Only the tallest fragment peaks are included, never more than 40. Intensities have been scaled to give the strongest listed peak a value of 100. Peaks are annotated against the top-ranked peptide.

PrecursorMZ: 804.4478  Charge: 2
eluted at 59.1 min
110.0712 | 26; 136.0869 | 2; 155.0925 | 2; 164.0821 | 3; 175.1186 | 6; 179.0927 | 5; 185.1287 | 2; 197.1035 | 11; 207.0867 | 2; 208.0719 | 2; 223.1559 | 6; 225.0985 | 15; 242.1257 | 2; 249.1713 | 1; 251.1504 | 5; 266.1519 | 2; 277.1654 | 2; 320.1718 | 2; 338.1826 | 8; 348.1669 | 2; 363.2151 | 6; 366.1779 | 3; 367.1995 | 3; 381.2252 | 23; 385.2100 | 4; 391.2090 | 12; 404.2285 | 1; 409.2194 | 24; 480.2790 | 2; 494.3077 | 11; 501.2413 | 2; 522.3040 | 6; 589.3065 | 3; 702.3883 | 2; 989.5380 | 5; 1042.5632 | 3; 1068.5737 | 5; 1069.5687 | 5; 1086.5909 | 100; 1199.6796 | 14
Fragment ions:
* 175.12 = y1
* 404.23 = y4
* 589.31 = y6
* 702.39 = y7
* 989.54 = y10
* 1086.59 = y11
* 1199.68 = y12
* 185.13 = b2
* 409.22 = b4
* 522.30 = b5
* 501.24 = y5-NH3
* 1068.57 = y11-H2O
* 1069.57 = y11-NH3
* 391.21 = b4-H2O
* 381.23 = a4
* 494.31 = a5
* 197.10 = internal-SH-CO
* 207.09 = internal-SH-H2O
* 223.16 = internal-HL-CO
* 225.10 = internal-SH
* 251.15 = internal-HL
* 320.17 = internal-LSH-H2O
* 338.18 = internal-LSH
* 385.21 = internal-PSVT
* 110.07 = immonium H
Ranking:
  ALSHLPSVTIANSAAR 99%
Calculated monoisotopic mass: 1606.8791 Da
Share of listed intensity explained: 88%
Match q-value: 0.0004
Residues the ladder does not order: A1-L2, S3-H4, S7-T9, A11-N12, S13-A15

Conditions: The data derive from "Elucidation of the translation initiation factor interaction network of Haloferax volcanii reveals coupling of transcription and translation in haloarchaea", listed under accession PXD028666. The biological material was derived from Haloferax volcanii. The study maps the protein-protein interaction network of archaeal translation initiation factors and RNA polymerase subunits in Haloferax volcanii. N-terminally His6-tagged baits were overproduced in deletion or wild-type strains, affinity isolated under high salt, and co-isolated proteins identified by LC-MS/MS, with DHFR-overproducing and empty-vector strains as negative controls, in three biological replicates. Conditions of this sample: material: cytoplasmic extract, nickel affinity eluate; extract: His6-tag co-affinity isolation, tryptic digest. Enzymatic digestion was performed using trypsin. The peptide ions were fragmented by HCD; the mass spectrometer was LTQ Orbitrap Velos.